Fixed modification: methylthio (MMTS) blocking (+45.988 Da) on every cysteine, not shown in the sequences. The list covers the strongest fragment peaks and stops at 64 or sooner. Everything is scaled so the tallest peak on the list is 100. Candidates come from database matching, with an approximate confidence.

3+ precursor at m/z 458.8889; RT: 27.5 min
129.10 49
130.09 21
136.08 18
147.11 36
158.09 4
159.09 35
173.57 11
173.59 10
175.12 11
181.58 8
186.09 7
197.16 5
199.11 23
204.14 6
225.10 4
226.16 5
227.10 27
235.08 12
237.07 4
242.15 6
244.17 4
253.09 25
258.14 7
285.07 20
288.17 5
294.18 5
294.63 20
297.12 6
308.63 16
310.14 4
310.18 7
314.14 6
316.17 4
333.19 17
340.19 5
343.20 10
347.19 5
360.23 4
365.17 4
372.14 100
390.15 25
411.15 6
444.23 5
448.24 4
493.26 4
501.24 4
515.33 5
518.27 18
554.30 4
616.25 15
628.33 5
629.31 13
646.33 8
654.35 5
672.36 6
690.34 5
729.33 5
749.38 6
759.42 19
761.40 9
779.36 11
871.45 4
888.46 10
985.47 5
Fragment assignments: 129.10 [y1-H2O], 130.09 [y1-NH3], 147.11 [y1], 158.09 [internal-QG-CO], 159.09 [imm W], 186.09 [internal-QG], 199.11 [internal-PE-CO], 225.10 [a2], 227.10 [internal-PE], 235.08 [b2-H2O], 242.15 [internal-LQ], 253.09 [b2], 308.63 [b5++], 316.17 [y2-NH3], 333.19 [y2], 340.19 [internal-PEL], 365.17 [b6++], 372.14 [b3-H2O], 390.15 [b3], 444.23 [y3-NH3], 493.26 [y8++], 501.24 [y4-NH3], 518.27 [y4], 616.25 [b5], 629.31 [y5-NH3], 646.33 [y5], 729.33 [b6], 759.42 [y6], 888.46 [y7]
Proposed peptide: HDHPELQGQWK
Assignment confidence: confident, 99%
Error: -2.0 ppm
Intensity explained: 67%
Bonds covered: 8 of 10
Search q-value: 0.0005
Order not shown by the fragments: H1-D2, G8-Q9

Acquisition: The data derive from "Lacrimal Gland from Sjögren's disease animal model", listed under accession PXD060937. The sample material stems from Mus musculus. The proteins underwent trypsin digestion. Instrument and fragmentation method: Orbitrap Fusion ETD, HCD.